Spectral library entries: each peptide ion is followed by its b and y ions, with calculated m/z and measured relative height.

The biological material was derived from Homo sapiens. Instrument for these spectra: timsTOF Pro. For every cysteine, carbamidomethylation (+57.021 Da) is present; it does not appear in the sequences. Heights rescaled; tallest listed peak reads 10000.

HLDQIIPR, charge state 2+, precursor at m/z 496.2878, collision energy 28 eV
m/z: 251.150, abundance: 4404, ann: b2
m/z: 366.177, abundance: 6787, ann: b3
m/z: 385.256, abundance: 5239, ann: y3
m/z: 494.236, abundance: 10000, ann: b4
m/z: 498.340, abundance: 5000, ann: y4
m/z: 607.320, abundance: 4880, ann: b5
m/z: 626.398, abundance: 8809, ann: y5
m/z: 720.404, abundance: 4761, ann: b6
m/z: 741.425, abundance: 8452, ann: y6
m/z: 854.509, abundance: 1071, ann: y7

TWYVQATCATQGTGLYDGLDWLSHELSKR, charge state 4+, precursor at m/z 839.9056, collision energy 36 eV
m/z: 288.134, abundance: 4539, ann: b2
m/z: 451.198, abundance: 4119, ann: b3
m/z: 503.330, abundance: 2856, ann: y4
m/z: 550.266, abundance: 3613, ann: b4
m/z: 632.373, abundance: 4285, ann: y5
m/z: 635.831, abundance: 756, ann: y10^2+
m/z: 692.373, abundance: 756, ann: y11^2+
m/z: 720.883, abundance: 4958, ann: y12^2+
m/z: 749.362, abundance: 3613, ann: b6
m/z: 778.397, abundance: 5464, ann: y13^2+
m/z: 850.409, abundance: 924, ann: b7
m/z: 856.464, abundance: 924, ann: y7
m/z: 859.928, abundance: 4707, ann: y14^2+
m/z: 916.471, abundance: 6890, ann: y15^2+
m/z: 944.981, abundance: 4202, ann: y16^2+
m/z: 969.548, abundance: 4285, ann: y8
m/z: 995.505, abundance: 3865, ann: y17^2+
m/z: 1010.440, abundance: 2437, ann: b8
m/z: 1024.016, abundance: 10000, ann: y18^2+
m/z: 1081.477, abundance: 3696, ann: b9
m/z: 1088.045, abundance: 4873, ann: y19^2+
m/z: 1138.569, abundance: 7144, ann: y20^2+
m/z: 1155.627, abundance: 1848, ann: y9
m/z: 1174.088, abundance: 3110, ann: y21^2+
m/z: 1182.525, abundance: 1093, ann: b10
m/z: 1254.103, abundance: 3025, ann: y22^2+
m/z: 1340.145, abundance: 2856, ann: y24^2+
m/z: 1404.174, abundance: 2269, ann: y25^2+
m/z: 1440.759, abundance: 4033, ann: y12
m/z: 1555.786, abundance: 1848, ann: y13

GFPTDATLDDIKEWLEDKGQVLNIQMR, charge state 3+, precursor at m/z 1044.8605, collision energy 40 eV
m/z: 403.198, abundance: 6665, ann: b4
m/z: 589.262, abundance: 2222, ann: b6
m/z: 593.840, abundance: 10000, ann: y10^2+
m/z: 651.353, abundance: 4849, ann: y11^2+
m/z: 661.345, abundance: 2020, ann: y5
m/z: 690.309, abundance: 1818, ann: b7
m/z: 916.441, abundance: 2827, ann: b16^2+
m/z: 918.420, abundance: 2020, ann: b9
m/z: 994.025, abundance: 4646, ann: y16^2+
m/z: 1058.578, abundance: 2424, ann: y9
m/z: 1066.513, abundance: 4443, ann: b19^2+
m/z: 1130.542, abundance: 8081, ann: b20^2+
m/z: 1165.594, abundance: 909, ann: y19^2+
m/z: 1222.136, abundance: 909, ann: y20^2+
m/z: 1272.660, abundance: 4443, ann: y21^2+
m/z: 1365.692, abundance: 909, ann: y23^2+
m/z: 1464.742, abundance: 909, ann: y25^2+

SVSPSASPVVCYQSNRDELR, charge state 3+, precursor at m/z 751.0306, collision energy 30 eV
m/z: 274.140, abundance: 5479, ann: b3
m/z: 458.225, abundance: 1058, ann: b5
m/z: 616.294, abundance: 4519, ann: b7
m/z: 720.338, abundance: 2404, ann: y11^2+
m/z: 769.873, abundance: 6636, ann: y12^2+
m/z: 818.399, abundance: 5674, ann: y13^2+
m/z: 861.915, abundance: 7886, ann: y14^2+
m/z: 897.434, abundance: 5771, ann: y15^2+
m/z: 940.950, abundance: 4231, ann: y16^2+
m/z: 982.444, abundance: 4231, ann: b18^2+
m/z: 989.476, abundance: 10000, ann: y17^2+
m/z: 1032.992, abundance: 9902, ann: y18^2+